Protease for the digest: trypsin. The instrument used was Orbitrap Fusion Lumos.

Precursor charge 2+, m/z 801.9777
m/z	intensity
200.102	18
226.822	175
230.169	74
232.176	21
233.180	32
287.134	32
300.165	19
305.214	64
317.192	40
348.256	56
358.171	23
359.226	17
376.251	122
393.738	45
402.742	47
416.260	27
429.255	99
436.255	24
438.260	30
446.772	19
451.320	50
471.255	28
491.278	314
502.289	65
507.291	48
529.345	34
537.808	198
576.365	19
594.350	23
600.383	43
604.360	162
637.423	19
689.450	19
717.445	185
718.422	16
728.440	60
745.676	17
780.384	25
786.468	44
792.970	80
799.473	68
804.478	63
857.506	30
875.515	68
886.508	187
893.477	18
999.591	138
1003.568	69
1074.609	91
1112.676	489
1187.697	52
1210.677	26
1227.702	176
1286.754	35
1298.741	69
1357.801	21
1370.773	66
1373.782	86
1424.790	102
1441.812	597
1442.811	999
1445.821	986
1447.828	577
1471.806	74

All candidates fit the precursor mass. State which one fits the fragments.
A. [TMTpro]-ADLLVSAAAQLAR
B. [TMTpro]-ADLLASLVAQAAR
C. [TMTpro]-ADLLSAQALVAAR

It's C: [TMTpro]-ADLLSAQALVAAR.

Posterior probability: 99%
Explained peaks: int(SAQ) 287.134 | y(3)-NH3 300.165 | whole tag 305.214 | y(3) 317.192 | a(1) 348.256 | int(SAQA) 358.171 | b(1) 376.251 | y(4) 416.260 | b(2) 491.278 | y(5) 529.345 | a(3) 576.365 | y(6) 600.383 | b(3) 604.360 | a(4) 689.450 | b(4) 717.445 | y(7) 728.440 | b(5)-H2O 786.468 | parent-H2O^2 792.970 | y(8) 799.473 | b(5) 804.478 | b(6)-H2O 857.506 | b(6) 875.515 | y(9) 886.508 | y(10) 999.591 | b(7) 1003.568 | b(8) 1074.609 | y(11) 1112.676 | b(9) 1187.697 | y(12)-NH3 1210.677 | y(12) 1227.702 | b(10) 1286.754 | b(11) 1357.801